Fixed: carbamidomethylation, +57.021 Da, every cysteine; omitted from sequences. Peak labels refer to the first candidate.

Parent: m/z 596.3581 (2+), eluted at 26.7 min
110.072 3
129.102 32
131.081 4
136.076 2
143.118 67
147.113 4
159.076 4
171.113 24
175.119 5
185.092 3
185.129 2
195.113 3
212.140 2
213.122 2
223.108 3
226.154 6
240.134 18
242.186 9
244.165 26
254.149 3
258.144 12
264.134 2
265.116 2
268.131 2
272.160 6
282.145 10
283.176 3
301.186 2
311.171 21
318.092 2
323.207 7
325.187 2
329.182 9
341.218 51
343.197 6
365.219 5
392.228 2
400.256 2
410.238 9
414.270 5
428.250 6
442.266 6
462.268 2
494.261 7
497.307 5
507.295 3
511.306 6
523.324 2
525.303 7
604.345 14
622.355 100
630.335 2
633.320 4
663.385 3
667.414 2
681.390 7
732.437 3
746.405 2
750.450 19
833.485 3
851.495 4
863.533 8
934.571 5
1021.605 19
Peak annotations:
129.10	y1-18
131.08	internal SA-28
143.12	a2
147.11	y1
159.08	internal SA
171.11	b2
185.09	internal PS
185.13	internal AL
195.11	internal PP
226.15	y2-18
240.13	b3-18
242.19	internal LK
244.17	y2
254.15	internal SAL-18
258.14	b3
264.13	internal PPS-18
272.16	internal SAL
282.15	internal PPS
301.19	a4
311.17	b4-18
323.21	y3-18
329.18	b4
341.22	y3
400.26	internal SALK
410.24	y4-18
414.27	a5
428.25	y4
442.27	b5
507.30	y5-18
511.31	y10^2+
525.30	y5
604.35	y6-18
622.36	y6
667.41	b7
732.44	y7-18
750.45	y7
833.49	b9-18
851.50	b9
863.53	y8
934.57	y9
1021.61	y10
First choice: AVSALKPPSPPK 99%
Modified residues: none | Theoretical neutral mass: 1190.7023 Da | Neutral mass: 1190.702 Da | Order not shown by the fragments: A1-V2

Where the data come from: Sample conditions: run type: standard. Frag. method: HCD. Sample: chemically synthesised peptides.